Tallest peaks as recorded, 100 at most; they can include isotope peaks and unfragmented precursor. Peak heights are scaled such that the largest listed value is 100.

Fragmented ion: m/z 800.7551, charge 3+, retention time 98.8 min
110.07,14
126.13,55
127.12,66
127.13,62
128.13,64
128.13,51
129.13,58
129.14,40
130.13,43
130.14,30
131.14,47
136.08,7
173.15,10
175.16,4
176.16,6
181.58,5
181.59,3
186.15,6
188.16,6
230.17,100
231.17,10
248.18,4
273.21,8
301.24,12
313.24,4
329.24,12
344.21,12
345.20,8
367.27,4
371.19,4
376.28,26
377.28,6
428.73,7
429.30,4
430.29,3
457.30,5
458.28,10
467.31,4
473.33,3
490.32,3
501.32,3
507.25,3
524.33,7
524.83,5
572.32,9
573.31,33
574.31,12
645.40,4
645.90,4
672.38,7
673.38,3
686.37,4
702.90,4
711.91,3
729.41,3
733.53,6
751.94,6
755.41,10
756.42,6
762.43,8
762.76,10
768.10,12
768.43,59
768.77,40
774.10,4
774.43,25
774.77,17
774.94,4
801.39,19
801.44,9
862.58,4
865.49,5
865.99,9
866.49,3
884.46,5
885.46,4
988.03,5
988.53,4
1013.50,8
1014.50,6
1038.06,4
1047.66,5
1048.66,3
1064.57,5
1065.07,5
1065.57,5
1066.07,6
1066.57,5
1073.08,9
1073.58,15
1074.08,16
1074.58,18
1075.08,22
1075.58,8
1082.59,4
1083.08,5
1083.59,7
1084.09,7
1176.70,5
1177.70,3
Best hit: [TMT6plex]-VEDVT[Phospho]EELENAEK[TMT6plex]K[TMT6plex] (confident, 99%)
Modifications: a TMT 6/10/11-plex tag on the N-terminus, phosphorylation on T5, a TMT 6/10/11-plex tag on K13 and a TMT 6/10/11-plex tag on K14
Precursor error: -0.3 ppm
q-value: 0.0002
Organism: Plasmodium falciparum
Observed mass: 2399.243 Da
Explained peaks: 126.13 reporter ion, 127.12 reporter ion, 127.13 reporter ion, 128.13 reporter ion, 128.13 reporter ion, 129.13 reporter ion, 129.14 reporter ion, 130.13 reporter ion, 130.14 reporter ion, 131.14 reporter ion, 230.17 intact tag, 231.17 intact tag 13C, 301.24 a1, 329.24 b1, 367.27 y2^2, 376.28 y1, 377.28 y1 13C, 430.29 a2, 458.28 b2, 467.31 y4^2, 524.33 y5^2, 524.83 y5^2 13C, 573.31 b3, 574.31 b3 13C, 645.40 y7^2, 645.90 y7^2 13C, 672.38 b4, 673.38 b4 13C, 733.53 y2, 755.41 b5-H3PO4, 756.42 b5-H3PO4 13C, 768.10 precursor-H3PO4^3, 774.43 y9^2, 774.94 y9^2 13C, 862.58 y3, 865.49 y11-H3PO4^2, 865.99 y11-H3PO4^2 13C, 866.49 y11-H3PO4^2 13C2, 884.46 b6-H3PO4, 885.46 b6-H3PO4 13C, 1013.50 b7-H3PO4, 1014.50 b7-H3PO4 13C, 1047.66 y5, 1048.66 y5 13C, 1176.70 y6, 1177.70 y6 13C

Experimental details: Organism(s): Plasmodium falciparum 3D7. The study examines the role of the calcium-dependent phosphatase PP7 in asexual blood-stage Plasmodium falciparum using a rapamycin-inducible DiCre gene disruption line. Schizonts from vehicle (DMSO) and rapamycin-treated PP7-HA:loxP parasites (five replicates each) were pooled into one TMT10plex set for phosphoproteomics, so each run mixes both conditions. Recorded for this sample: strain: 3D7 DiCre PP7-HA:loxP; material: schizonts (saponin-lysed parasite pellet); medium: RPMI 1640 with Albumax II in human erythrocytes; extract: SMOAC phosphopeptide enrichment, basic reversed-phase fractionation; tmt channels: vehicle (DMSO) vs rapamycin-induced PP7 disruption, 5 each; fraction: fraction 4. Digestion: trypsin. How were the spectra acquired? On Orbitrap Eclipse, using HCD.